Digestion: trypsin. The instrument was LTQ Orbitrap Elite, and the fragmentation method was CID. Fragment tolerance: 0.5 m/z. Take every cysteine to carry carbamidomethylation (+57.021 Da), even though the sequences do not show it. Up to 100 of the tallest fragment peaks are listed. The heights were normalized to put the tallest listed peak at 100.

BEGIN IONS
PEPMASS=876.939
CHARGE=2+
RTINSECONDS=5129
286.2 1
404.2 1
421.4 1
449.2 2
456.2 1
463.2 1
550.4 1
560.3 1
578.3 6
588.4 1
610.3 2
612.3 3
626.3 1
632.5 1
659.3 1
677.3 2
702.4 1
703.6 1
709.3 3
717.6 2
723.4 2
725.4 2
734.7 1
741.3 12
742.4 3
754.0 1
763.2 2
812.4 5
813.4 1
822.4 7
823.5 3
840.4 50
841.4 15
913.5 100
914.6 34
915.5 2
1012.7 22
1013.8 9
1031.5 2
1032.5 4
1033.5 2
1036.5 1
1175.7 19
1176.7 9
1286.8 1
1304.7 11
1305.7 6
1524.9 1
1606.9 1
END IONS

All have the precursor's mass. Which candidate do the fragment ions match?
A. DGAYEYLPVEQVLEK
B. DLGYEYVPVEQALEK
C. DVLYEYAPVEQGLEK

B

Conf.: 99%
Marked peaks: 286.2 is b3+ | 449.2 is b4+ | 560.3 is b5-H2O+ | 578.3 is b5+ | 717.6 is y6+ | 723.4 is b6-H2O+ | 725.4 is y12-H2O++ | 741.3 is b6+ | 742.4 is b6+ 13C | 763.2 is y13++ | 812.4 is a7+ | 822.4 is b7-H2O+ | 823.5 is b7-H2O+ 13C | 840.4 is b7+ | 841.4 is b7+ 13C | 913.5 is y8+ | 914.6 is y8+ 13C | 1012.7 is y9+ | 1013.8 is y9+ 13C | 1036.5 is b9+ | 1175.7 is y10+ | 1176.7 is y10+ 13C | 1304.7 is y11+ | 1305.7 is y11+ 13C